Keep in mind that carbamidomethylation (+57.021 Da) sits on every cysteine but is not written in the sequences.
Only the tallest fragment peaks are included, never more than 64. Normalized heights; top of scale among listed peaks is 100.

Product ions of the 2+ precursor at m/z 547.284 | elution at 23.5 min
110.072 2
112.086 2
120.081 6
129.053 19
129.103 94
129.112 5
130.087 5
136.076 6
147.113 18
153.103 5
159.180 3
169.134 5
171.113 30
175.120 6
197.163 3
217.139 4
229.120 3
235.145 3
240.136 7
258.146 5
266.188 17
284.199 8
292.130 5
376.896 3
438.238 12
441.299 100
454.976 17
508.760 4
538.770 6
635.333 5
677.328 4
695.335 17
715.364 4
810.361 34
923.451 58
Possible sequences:
- [Acetyl]-KLDEQYQK (prob. 99%)
Calculated mass: 1092.5451 Da; Share of listed intensity explained: 61%; Backbone bonds with an ion: 5 of 7; Protein: Prefoldin subunit 3 (VBP1, P61758); Taxon: Homo sapiens; Stretches of unproven order: E4-Q5, Y6-Q7
Annotation:
110.072 2 ?
112.086 2 ?
120.081 6 ?
129.053 19 ?
129.103 94 y1-H2O
129.112 5 ?
130.087 5 y1-NH3
136.076 6 Y immonium
147.113 18 y1
153.103 5 ?
159.180 3 ?
169.134 5 ?
171.113 30 b1
175.120 6 ?
197.163 3 ?
217.139 4 ?
229.120 3 int LD
235.145 3 ?
240.136 7 ?
258.146 5 y2-NH3
266.188 17 b2-H2O
284.199 8 b2
292.130 5 int QY
376.896 3 ?
438.238 12 y3
441.299 100 ?
454.976 17 ?
508.760 4 ?
538.770 6 p-NH3^2+
635.333 5 ?
677.328 4 y5-H2O
695.335 17 y5
715.364 4 ?
810.361 34 y6
923.451 58 y7

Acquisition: Sample origin: Homo sapiens. Proteolytic enzyme: trypsin. Fragment ions were generated by HCD.